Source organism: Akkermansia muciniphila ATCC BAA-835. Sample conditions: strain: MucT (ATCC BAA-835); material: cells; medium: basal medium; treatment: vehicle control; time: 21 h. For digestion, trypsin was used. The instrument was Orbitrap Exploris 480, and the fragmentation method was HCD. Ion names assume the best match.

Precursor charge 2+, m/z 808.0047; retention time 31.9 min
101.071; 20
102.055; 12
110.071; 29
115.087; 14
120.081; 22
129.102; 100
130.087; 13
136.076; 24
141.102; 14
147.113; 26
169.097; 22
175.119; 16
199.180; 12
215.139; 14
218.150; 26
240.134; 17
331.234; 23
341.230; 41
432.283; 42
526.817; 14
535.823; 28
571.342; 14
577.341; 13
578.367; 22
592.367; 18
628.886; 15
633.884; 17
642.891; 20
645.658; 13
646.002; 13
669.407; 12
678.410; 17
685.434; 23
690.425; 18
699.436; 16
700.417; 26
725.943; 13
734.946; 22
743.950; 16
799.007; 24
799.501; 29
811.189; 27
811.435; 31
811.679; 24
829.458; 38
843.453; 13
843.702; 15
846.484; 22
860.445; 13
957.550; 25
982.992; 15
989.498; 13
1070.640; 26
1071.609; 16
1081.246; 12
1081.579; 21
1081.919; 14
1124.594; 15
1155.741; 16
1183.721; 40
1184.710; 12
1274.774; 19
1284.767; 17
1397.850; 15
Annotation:
  147.113 y1 +K
  218.150 y2 +A
  331.234 y3 +L
  432.283 y4 +T
  1274.774 y11
  341.230 b3 +ALR
  700.417 b6 +PYV
  829.458 b7 +E
  957.550 b8 +K
  1070.640 b9 +L
  535.823 b9^2+
  1183.721 b10 +I
  592.367 b10^2+
  1284.767 b11 +T
  642.891 b11^2+
  1397.850 b12 +L
  699.436 b12^2+
  734.946 b13^2+ +A
  129.102 y1-H2O
  130.087 y1-NH3
  628.886 y11-H2O^2+
  526.817 b9-H2O^2+
  633.884 b11-H2O^2+
  690.425 b12-H2O^2+
  725.943 b13-H2O^2+
  799.007 p-H2O^2+
  215.139 int(IT)
  102.055 immonium E
  136.076 immonium Y
Possible identities:
1. ALRPYVEKLITLAK [firm, 99%]
Modified residues: none
Chemical formula: C76H131N19O19
Precursor error: +4.9 ppm
Bond coverage: 9 of 13
Source protein: Large ribosomal subunit protein bL17 (rplQ, B2UL54)
Position in protein: 43-56
Organism: Akkermansia muciniphila